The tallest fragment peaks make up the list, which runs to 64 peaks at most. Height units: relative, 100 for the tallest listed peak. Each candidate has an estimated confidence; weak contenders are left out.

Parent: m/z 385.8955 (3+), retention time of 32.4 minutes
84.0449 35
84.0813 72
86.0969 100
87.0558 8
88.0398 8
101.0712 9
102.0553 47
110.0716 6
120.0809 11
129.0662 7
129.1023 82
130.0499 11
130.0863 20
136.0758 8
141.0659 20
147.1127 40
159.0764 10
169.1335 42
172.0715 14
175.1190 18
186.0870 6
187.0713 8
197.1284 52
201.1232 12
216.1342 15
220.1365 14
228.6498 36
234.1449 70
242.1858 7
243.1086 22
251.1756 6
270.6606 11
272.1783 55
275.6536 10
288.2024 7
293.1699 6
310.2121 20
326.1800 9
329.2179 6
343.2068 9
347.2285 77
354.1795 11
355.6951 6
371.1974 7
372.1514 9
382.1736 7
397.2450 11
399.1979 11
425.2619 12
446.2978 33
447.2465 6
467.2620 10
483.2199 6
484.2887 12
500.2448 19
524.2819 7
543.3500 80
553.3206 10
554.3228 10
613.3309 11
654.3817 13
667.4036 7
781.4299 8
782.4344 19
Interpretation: LKNGAEPVLSK
Probability: 99%
Next best: none in contention
PTMs: none
Theoretical neutral mass: 1154.6659 Da
Share of listed intensity explained: 74%
Backbone bonds with an ion: 7 of 10
From protein: beta-galactosidase (PBR_1965, D8DWD5)
Stretches of unproven order: L1-K2, N3-A5
Fragment matches:
84.0449 35 imm E-H2O
84.0813 72 imm K-NH3
86.0969 100 imm L/I
87.0558 8 imm N
88.0398 8 unassigned
101.0712 9 int(GA-CO)
102.0553 47 imm E
110.0716 6 unassigned
120.0809 11 unassigned
129.0662 7 int(GA)
129.1023 82 y1-H2O
130.0499 11 unassigned
130.0863 20 y1-NH3
136.0758 8 unassigned
141.0659 20 unassigned
147.1127 40 y1
159.0764 10 unassigned
169.1335 42 int(PV-CO)
172.0715 14 int(NG)
175.1190 18 unassigned
186.0870 6 unassigned
187.0713 8 unassigned
197.1284 52 int(PV)
201.1232 12 int(LS)
216.1342 15 y2-H2O
220.1365 14 unassigned
228.6498 36 unassigned
234.1449 70 y2
242.1858 7 b2
243.1086 22 int(NGA)
251.1756 6 unassigned
270.6606 11 unassigned
272.1783 55 y5++
275.6536 10 unassigned
288.2024 7 unassigned
293.1699 6 unassigned
310.2121 20 int(PVL)
326.1800 9 unassigned
329.2179 6 y3-H2O
343.2068 9 unassigned
347.2285 77 y3
354.1795 11 unassigned
355.6951 6 b7++
371.1974 7 unassigned
372.1514 9 unassigned
382.1736 7 unassigned
397.2450 11 int(PVLS)
399.1979 11 unassigned
425.2619 12 unassigned
446.2978 33 y4
447.2465 6 unassigned
467.2620 10 b5-NH3
483.2199 6 unassigned
484.2887 12 b5
500.2448 19 unassigned
524.2819 7 unassigned
543.3500 80 y5
553.3206 10 unassigned
554.3228 10 unassigned
613.3309 11 b6
654.3817 13 y6-H2O
667.4036 7 unassigned
781.4299 8 unassigned
782.4344 19 y8-H2O
Apparently also in the isolation window: ADGQDLQHIR (3+), giving 175.1190 y1, 187.0713 b2, 288.2024 y2, 372.1514 b4, 425.2619 y3, 553.3206 y4, 781.4299 y6

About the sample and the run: Taxon: Segatella baroniae B14. Recorded for this sample: strain: B14; material: cells; medium: M2-B. Cleavage enzyme: trypsin. The mass spectrometer used was Q Exactive HF, with HCD as the fragmentation method.